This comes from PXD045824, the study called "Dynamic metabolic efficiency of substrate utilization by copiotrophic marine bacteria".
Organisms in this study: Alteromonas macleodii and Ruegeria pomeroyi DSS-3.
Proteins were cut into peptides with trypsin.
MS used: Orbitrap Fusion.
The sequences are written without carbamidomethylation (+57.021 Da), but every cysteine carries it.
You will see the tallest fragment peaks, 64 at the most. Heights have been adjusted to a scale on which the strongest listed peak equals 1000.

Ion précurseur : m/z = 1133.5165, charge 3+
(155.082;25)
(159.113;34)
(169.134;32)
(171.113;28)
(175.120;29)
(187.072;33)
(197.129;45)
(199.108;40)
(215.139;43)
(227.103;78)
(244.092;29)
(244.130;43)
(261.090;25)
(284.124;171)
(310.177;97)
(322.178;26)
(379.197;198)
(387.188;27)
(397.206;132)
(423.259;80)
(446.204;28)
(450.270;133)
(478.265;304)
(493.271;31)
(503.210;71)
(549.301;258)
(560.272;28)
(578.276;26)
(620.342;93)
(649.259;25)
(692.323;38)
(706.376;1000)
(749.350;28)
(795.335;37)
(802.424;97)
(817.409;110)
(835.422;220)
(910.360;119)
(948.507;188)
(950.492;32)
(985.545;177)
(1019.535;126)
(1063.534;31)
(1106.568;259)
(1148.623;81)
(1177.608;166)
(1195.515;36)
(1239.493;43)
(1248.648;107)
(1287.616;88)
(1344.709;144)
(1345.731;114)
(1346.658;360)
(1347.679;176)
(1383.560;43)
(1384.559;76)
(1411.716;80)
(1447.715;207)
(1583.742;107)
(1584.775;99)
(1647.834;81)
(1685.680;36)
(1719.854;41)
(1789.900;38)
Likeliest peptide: SVGYMEQDPTMSGFATLGDYAASALEPGELYK (very high, 99%)
Chemical formula: C150H224N34O52S2 | Share of listed intensity explained: 53% | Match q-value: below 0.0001 | Protein match: ABC transporter, ATP-binding protein (SPO2488, Q5LQK1) | Measured neutral mass: 3397.528 Da | Order not fixed by the main ion series: S1-G3, Y4-Q7, P9-M11, S12-G13, F14-L17, G18-D19, P27-E29, Y31-K32
Assigned peaks: y2 at 310.18 | y3 at 423.26 | y6 at 706.38 | y7 at 835.42 | y8 at 948.51 | y9 at 1019.54 | y10 at 1106.57 | y11 at 1177.61 | y12 at 1248.65 | y13 at 1411.72 | y15 at 1583.74 | b3 at 244.13 | b7 at 795.34 | b8 at 910.36 | b11 at 1239.49 | b13 at 1383.56 | y7-18 at 817.41 | b6-18 at 649.26 | b16-17 at 1685.68 | a2 at 159.11 | int(PG) at 155.08 | int(LG) at 171.11 | int(GE) at 187.07 | int(TL-18) at 197.13 | int(PT) at 199.11 | int(TL) at 215.14 | int(EP) at 227.10 | int(QD) at 244.09 | int(ME) at 261.09 | int(EPG) at 284.12 | int(TLGD) at 387.19 | int(LEPG) at 397.21 | int(PGELY) at 560.27